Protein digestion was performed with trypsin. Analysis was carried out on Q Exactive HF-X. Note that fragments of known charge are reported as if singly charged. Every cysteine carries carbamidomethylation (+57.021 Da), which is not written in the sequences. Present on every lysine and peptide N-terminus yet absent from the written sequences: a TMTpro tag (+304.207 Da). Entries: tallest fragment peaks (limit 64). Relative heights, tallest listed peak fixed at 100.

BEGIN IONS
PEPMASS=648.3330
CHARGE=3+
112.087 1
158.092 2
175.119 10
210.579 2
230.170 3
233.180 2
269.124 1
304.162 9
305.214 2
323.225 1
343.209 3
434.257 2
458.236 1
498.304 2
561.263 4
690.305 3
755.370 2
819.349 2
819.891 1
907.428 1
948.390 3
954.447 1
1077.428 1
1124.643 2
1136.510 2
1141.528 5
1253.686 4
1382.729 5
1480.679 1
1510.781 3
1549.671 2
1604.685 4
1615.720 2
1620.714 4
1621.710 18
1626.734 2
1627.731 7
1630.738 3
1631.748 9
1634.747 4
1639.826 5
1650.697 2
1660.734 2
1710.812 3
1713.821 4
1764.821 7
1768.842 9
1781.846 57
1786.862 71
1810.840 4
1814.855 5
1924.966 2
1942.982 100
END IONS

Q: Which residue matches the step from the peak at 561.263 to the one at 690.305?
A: The gap is 129.042, which matches glutamate (E), residue mass 129.043.

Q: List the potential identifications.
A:
  EKEEEEQEER | very high

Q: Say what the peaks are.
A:
mz,ion
112.09,Imm-R-NH3
158.09,y1-NH3
175.12,y1
304.16,y2
305.21,intact tag
434.26,b1
498.30,b3 2+
561.26,y4
690.31,y5
755.37,y9 2+
819.35,y6
948.39,y7
1077.43,y8
1124.64,b4
1253.69,b5
1382.73,b6
1510.78,b7
1639.83,b8
1942.98,prec

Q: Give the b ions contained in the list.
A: b1, b3, b4, b5, b6, b7 and b8.

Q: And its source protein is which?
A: DnaJ homolog subfamily C member 1-like (LOC103048557, A0A9F3W0V6), residues 92 to 101.

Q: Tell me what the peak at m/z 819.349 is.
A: The m/z 819.349 peak is y6, meaning the last 6 residues (EEQEER), charge 1+.